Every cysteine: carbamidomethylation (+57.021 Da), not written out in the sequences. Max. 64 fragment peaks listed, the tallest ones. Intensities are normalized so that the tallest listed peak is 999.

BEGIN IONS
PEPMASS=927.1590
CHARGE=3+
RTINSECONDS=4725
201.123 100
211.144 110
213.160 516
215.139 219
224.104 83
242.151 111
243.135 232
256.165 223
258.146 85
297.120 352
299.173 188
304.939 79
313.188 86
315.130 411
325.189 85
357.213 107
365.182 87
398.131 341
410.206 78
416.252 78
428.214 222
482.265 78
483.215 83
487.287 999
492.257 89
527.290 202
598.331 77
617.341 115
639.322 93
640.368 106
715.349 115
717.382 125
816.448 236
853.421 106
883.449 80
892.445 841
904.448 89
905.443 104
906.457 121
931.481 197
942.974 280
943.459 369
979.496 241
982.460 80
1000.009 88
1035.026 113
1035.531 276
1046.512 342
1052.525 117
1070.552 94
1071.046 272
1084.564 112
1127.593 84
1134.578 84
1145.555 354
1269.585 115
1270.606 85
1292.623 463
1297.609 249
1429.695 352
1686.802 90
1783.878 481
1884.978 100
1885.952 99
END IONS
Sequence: VLEGQLAAITPGSLHFVDDVTEPSGVK (confident)
Mods: none | Molecular formula: C124H199N31O41 | Bond coverage: 15 of 26 | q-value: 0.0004 | Species: Dreissena polymorpha
What each peak is: 487.29 [y5]; 717.38 [y7 +TE]; 816.45 [y8 +V]; 931.48 [y9 +D]; 1046.51 [y10 +D]; 1145.56 [y11 +V]; 1292.62 [y12 +F]; 1429.70 [y13 +H]; 715.35 [y13(2+)]; 1686.80 [y16 +GSL]; 1783.88 [y17 +P]; 892.45 [y17(2+)]; 942.97 [y18(2+) +T]; 1035.03 [y20(2+) +AI]; 1070.55 [y21(2+) +A]; 213.16 [b2 +VL]; 527.29 [b5 +EGQ]; 640.37 [b6 +L]; 598.33 [y6-18]; 883.45 [y17-18(2+)]; 201.12 [internal-SL]; 215.14 [internal-IT]; 242.15 [internal-QL]; 243.14 [internal-LE]; 256.17 [internal-LAA]; 258.15 [internal-GSL]; 297.12 [internal-EGQ-18]; 299.17 [internal-GQL]; 313.19 [internal-QLA]; 315.13 [internal-EGQ]; 357.21 [internal-AAIT]; 428.21 [internal-LEGQ]; 492.26 [internal-PGSLH]; 639.32 [internal-PGSLHF]; 1035.53 [y20(2+) 13C]

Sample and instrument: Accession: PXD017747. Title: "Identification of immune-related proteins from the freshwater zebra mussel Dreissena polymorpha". The sample derives from Dreissena polymorpha. The proteins underwent trypsin digestion. Instrument = Q Exactive HF.